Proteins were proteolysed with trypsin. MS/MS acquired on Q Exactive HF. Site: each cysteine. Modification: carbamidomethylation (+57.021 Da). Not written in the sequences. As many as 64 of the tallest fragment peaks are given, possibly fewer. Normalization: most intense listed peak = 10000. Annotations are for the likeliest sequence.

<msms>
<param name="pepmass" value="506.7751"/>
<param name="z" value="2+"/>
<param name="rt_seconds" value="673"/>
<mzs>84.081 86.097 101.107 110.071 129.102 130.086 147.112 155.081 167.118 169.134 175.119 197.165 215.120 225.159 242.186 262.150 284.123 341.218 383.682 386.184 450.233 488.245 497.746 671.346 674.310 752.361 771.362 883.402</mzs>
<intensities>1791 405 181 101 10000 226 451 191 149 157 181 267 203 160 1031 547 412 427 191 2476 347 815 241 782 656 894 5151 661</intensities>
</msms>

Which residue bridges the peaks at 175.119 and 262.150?
A gap of 87.031 fits serine (S), residue mass 87.032.

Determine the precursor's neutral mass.
In daltons, 1011.536, from (m/z − 1.00728) × 2.

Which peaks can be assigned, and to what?
175.119 → y1 +R
262.150 → y2 +S
488.245 → y4 +PE
674.310 → y6 +GE
771.362 → y7 +P
386.184 → y7^2
450.233 → y8^2 +K
242.186 → b2 +LK
225.159 → b2-NH3
155.081 → internal PG
284.123 → internal PGE
84.081 → K-NH3 immonium
86.097 → L/I immonium
101.107 → K immonium

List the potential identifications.
LKPGEPESR (99%)

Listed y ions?
y1, y2, y4, y6, y7 and y8.

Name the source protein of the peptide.
non-specific serine/threonine protein kinase (A0A7M7T6N7), residues 1740 to 1748 (shared; other genes: 9).